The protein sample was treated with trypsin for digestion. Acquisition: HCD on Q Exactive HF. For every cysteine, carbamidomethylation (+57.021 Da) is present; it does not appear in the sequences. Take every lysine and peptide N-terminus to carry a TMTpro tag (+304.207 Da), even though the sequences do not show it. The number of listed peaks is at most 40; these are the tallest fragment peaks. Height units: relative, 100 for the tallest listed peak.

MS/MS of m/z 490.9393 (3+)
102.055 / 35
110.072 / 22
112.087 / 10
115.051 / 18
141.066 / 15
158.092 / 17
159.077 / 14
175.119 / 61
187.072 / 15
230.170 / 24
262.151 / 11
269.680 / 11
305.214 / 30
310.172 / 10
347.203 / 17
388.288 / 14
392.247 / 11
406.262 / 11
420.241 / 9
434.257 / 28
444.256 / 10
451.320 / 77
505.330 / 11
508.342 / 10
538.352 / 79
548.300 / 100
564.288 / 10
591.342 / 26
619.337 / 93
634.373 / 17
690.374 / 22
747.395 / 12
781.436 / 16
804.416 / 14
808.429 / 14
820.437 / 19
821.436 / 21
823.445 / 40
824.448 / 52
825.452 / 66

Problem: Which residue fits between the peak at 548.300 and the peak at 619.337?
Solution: They sit 71.037 apart, and that matches alanine (A) (residue mass 71.037).

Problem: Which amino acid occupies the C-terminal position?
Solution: Lysine [K].

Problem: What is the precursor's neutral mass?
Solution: (m/z − 1.00728) × 3 = 1469.796 Da.

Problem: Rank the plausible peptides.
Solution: ENAAGGESK
Chance of being right: 0.99

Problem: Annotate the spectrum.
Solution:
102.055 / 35 Imm-E
110.072 / 22 unknown
112.087 / 10 unknown
115.051 / 18 internal GG
141.066 / 15 unknown
158.092 / 17 unknown
159.077 / 14 internal GE-CO
175.119 / 61 unknown
187.072 / 15 internal GE
230.170 / 24 unknown
262.151 / 11 unknown
269.680 / 11 y2++
305.214 / 30 cleaved tag
310.172 / 10 unknown
347.203 / 17 unknown
388.288 / 14 unknown
392.247 / 11 unknown
406.262 / 11 a1
420.241 / 9 unknown
434.257 / 28 b1
444.256 / 10 unknown
451.320 / 77 y1
505.330 / 11 unknown
508.342 / 10 unknown
538.352 / 79 y2
548.300 / 100 b2
564.288 / 10 unknown
591.342 / 26 a3
619.337 / 93 b3
634.373 / 17 unknown
690.374 / 22 b4
747.395 / 12 b5
781.436 / 16 y5
804.416 / 14 b6
808.429 / 14 unknown
820.437 / 19 unknown
821.436 / 21 unknown
823.445 / 40 unknown
824.448 / 52 unknown
825.452 / 66 unknown

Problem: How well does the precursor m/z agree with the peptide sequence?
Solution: Compared with the calculated m/z (490.9396), the error amounts to -0.7 ppm.

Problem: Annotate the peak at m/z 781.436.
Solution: The peak at m/z 781.436 comes from y5, that is, the last 5 residues (GGESK), charge 1+.